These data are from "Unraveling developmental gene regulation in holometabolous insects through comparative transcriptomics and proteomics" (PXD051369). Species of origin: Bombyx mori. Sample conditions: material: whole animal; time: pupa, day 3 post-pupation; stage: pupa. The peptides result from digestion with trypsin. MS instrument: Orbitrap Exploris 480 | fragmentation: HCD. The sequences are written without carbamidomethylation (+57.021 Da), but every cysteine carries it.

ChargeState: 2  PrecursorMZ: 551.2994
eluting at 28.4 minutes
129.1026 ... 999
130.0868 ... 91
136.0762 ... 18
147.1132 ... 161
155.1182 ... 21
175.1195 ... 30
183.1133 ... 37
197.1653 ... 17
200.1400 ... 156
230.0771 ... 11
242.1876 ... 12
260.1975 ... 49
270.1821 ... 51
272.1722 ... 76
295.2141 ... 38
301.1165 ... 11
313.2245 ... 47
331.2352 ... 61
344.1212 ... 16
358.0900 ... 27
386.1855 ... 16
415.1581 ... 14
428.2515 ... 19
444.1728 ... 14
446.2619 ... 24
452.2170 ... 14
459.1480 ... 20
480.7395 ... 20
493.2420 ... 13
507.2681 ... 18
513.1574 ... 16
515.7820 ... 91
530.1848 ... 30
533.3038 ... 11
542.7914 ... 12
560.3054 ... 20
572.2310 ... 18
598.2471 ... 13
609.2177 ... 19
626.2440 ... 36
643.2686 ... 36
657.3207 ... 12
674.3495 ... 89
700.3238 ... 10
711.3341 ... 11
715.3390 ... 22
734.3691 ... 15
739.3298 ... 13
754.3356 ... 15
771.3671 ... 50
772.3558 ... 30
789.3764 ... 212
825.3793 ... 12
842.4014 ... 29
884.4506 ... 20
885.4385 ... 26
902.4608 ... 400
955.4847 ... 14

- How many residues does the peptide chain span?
  A total of 10 residues.

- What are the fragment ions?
  147.1132: y1 +K, 260.1975: y2 +L, 331.2352: y3 +A, 446.2619: y4 +D, 560.3054: y5 +N, 674.3495: y6 +N, 789.3764: y7 +D, 902.4608: y8 +L, 515.7820: y9²⁺ +K, 200.1400: b2 +AK, 313.2245: b3 +L, 428.2515: b4 +D, 771.3671: b7 +NND, 386.1855: b7²⁺, 842.4014: b8 +A, 955.4847: b9 +L, 129.1026: y1-H2O, 130.0868: y1-NH3, 242.1876: y2-H2O, 657.3207: y6-NH3, 772.3558: y7-NH3, 884.4506: y8-H2O, 885.4385: y8-NH3, 507.2681: y9-NH3²⁺, 183.1133: b2-NH3, 295.2141: b3-H2O, 754.3356: b7-NH3, 825.3793: b8-NH3, 542.7914: parent-NH3²⁺, 230.0771: int. DN, 301.1165: int. NDA, 344.1212: int. DNN, 415.1581: int. NNDA, 459.1480: int. DNND

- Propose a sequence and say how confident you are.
  #1 AKLDNNDALK (99%)